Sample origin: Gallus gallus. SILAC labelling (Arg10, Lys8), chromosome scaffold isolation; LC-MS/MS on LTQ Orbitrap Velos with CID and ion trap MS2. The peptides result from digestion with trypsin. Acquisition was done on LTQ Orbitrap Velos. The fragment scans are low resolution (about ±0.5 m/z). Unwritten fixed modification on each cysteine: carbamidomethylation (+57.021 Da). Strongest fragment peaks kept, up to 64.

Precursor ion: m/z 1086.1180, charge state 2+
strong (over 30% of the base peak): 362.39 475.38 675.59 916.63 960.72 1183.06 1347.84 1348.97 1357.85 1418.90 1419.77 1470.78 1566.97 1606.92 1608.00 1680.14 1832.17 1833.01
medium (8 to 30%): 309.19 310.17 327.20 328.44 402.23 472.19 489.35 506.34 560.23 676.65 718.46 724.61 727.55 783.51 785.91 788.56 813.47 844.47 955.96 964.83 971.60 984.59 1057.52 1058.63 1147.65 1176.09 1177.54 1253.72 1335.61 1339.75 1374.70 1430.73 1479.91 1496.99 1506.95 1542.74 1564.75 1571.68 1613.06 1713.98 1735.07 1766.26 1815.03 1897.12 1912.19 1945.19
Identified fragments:
- 362.39: y3
- 475.38: y4
- 675.59: y6
- 788.56: y7
- 960.72: y9
- 1347.84: y13
- 1418.90: y14
- 1606.92: y16
- 1735.07: y17
- 1832.17: y18
- 916.63: y18++
- 1945.19: y19
- 1496.99: b15
- 1897.12: b19
- 1815.03: y18-NH3
- 1479.91: b15-NH3
- 676.65: y6 M+1
- 1348.97: y13 M+1
- 1419.77: y14 M+1
- 1608.00: y16 M+1
- 1833.01: y18 M+1
Best hit: LLLPQTSAGNSETALSIISKK
Reliability: 0.99
Close rivals: nothing close
PTMs: none; Theoretical neutral mass: 2170.2209 Da; Mass error: +0.3 ppm; Cleavages seen: 12 of 20; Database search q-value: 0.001; Stretches of unproven order: T6-S7, G9-E12, T13-A14, S16-I17